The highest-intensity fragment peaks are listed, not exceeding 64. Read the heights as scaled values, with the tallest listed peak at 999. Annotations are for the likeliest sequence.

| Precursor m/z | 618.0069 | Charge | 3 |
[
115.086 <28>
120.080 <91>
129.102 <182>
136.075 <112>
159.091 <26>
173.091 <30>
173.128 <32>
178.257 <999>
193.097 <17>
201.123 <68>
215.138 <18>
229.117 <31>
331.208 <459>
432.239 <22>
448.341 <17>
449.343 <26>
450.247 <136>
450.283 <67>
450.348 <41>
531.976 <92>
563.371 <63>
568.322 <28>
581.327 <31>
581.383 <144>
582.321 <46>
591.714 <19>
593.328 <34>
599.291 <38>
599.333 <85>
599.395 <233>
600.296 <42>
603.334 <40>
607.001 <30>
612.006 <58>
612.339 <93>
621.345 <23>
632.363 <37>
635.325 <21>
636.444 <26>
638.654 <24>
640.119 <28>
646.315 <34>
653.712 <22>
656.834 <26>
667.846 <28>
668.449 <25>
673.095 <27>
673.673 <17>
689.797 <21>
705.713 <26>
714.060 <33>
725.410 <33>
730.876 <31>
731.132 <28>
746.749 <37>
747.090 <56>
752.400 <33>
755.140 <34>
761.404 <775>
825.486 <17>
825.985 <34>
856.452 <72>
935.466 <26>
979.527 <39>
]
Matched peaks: y(3) 331.208; y(6) 646.315; y(8) 856.452; y(14)³⁺ 531.976; b(13)²⁺ 761.404; b(8)-NH3 979.527; b(13)-H2O²⁺ 752.400; prec-H2O³⁺ 612.006; prec-NH3³⁺ 612.339
Sequences that fit:
* EELRQRLAPLAEDVRG (about even)

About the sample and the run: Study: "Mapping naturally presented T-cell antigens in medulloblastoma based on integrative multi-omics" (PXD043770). organism=Homo sapiens. The sample: material: brain tumor tissue; clinical group: medulloblastoma; extract: HLA class II immunoprecipitation (Tü39 and L243). Take into account that no protease digestion was applied to these peptides. For these measurements the instrument was Orbitrap Fusion Lumos and fragmentation was done by HCD.